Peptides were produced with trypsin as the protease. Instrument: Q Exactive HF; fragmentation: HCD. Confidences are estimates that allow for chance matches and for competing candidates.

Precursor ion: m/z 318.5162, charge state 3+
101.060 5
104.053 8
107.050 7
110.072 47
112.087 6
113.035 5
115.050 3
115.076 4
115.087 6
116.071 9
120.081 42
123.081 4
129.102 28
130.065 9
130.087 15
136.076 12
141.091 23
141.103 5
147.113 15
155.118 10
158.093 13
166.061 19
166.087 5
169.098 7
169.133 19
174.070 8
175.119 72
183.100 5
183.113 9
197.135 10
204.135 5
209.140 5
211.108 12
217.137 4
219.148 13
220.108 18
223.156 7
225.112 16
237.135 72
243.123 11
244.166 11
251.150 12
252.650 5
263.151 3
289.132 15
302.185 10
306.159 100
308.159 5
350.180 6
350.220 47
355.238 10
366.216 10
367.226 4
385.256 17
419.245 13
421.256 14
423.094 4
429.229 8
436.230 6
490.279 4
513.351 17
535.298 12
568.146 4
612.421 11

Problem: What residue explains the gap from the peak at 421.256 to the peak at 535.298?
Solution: The difference is 114.042, which corresponds to asparagine (N), residue mass 114.043.

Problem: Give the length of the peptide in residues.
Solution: 8 residues in total.

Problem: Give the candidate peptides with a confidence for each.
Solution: VHLANIMR
Confidence in the match: almost certain, 99%

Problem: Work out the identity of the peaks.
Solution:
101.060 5 none
104.053 8 M immonium
107.050 7 none
110.072 47 H immonium
112.087 6 R-NH3 immonium
113.035 5 none
115.050 3 none
115.076 4 none
115.087 6 none
116.071 9 none
120.081 42 none
123.081 4 none
129.102 28 none
130.065 9 none
130.087 15 none
136.076 12 none
141.091 23 none
141.103 5 none
147.113 15 none
155.118 10 none
158.093 13 y1-NH3
166.061 19 none
166.087 5 none
169.098 7 none
169.133 19 none
174.070 8 none
175.119 72 y1
183.100 5 none
183.113 9 none
197.135 10 none
204.135 5 none
209.140 5 a2
211.108 12 none
217.137 4 none
219.148 13 none
220.108 18 none
223.156 7 int HL-CO
225.112 16 none
237.135 72 b2
243.123 11 none
244.166 11 none
251.150 12 int HL
252.650 5 none
263.151 3 none
289.132 15 y2-NH3
302.185 10 none
306.159 100 y2
308.159 5 none
350.180 6 none
350.220 47 b3
355.238 10 none
366.216 10 none
367.226 4 none
385.256 17 none
419.245 13 y3
421.256 14 b4
423.094 4 none
429.229 8 none
436.230 6 int HLAN
490.279 4 none
513.351 17 none
535.298 12 b5
568.146 4 none
612.421 11 none

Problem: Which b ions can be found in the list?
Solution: b2, b3, b4 and b5.

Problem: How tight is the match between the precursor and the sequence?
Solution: Using the theoretical m/z of 318.5165, one obtains an error of -0.9 ppm.